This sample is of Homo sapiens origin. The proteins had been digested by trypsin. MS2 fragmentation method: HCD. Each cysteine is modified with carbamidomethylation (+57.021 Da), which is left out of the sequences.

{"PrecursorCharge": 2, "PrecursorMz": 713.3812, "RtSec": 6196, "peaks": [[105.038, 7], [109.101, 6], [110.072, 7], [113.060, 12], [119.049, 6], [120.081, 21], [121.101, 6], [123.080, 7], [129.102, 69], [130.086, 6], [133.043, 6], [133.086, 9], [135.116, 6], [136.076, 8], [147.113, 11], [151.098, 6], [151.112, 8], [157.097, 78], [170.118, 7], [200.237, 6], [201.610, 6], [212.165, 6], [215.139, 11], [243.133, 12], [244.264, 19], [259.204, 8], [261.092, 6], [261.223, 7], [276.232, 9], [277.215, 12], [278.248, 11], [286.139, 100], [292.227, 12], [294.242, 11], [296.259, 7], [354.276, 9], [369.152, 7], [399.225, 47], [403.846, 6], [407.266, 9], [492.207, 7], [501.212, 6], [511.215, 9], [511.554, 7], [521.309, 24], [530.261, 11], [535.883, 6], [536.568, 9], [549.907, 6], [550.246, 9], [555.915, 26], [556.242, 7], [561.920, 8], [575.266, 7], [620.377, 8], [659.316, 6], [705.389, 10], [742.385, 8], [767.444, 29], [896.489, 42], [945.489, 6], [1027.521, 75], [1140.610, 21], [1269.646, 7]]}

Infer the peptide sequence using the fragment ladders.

A neutral mass of 1424.748 Da follows from the precursor at m/z 713.3812 with charge 2+.

y fragments, read from the C-terminus, starting with one water and one proton (19.018):
y1 147.113: +128.095 = K
y3 407.266: +260.153 = a gap that could be F + L/I
y4 521.309: +114.043 = N
y5 620.377: +99.068 = V
y6 767.444: +147.067 = F
y7 896.489: +129.045 = E
y8 1027.521: +131.032 = M
y9 1140.610: +113.089 = L/I
y10 1269.646: +129.036 = E
From the final y ion to the whole peptide (MH+): 156.11 = a gap that could be R, or G + V

Beginning at a proton (1.007), read the b ions from the N-terminus:
b 157.097: +156.090 = a gap that could be R, or G + V
b 286.139: +129.042 = E
b 399.225: +113.086 = L/I
b 530.261: +131.036 = M

These steps get as far as <gap 156.090>ELMEFVN<gap 260.153>K, leaving the gaps open. L = Leu or Ile.

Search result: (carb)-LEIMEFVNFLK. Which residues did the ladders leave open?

(carb)-L weighs 156.090, for the gap of 156.090.
FL weighs 260.152, for the gap of 260.153.
The whole peptide comes to 1424.737 Da, against 1424.748 measured.

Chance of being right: 90%
Fragment annotation:
* 120.08 = imm F
* 129.10 = a1
* 130.09 = y1-NH3
* 147.11 = y1
* 157.10 = b1
* 215.14 = internal-EI-CO
* 243.13 = internal-EI
* 261.09 = internal-ME
* 286.14 = b2
* 399.23 = b3
* 407.27 = y3
* 521.31 = y4
* 530.26 = b4
* 620.38 = y5
* 767.44 = y6
* 896.49 = y7
* 1027.52 = y8
* 1140.61 = y9
* 1269.65 = y10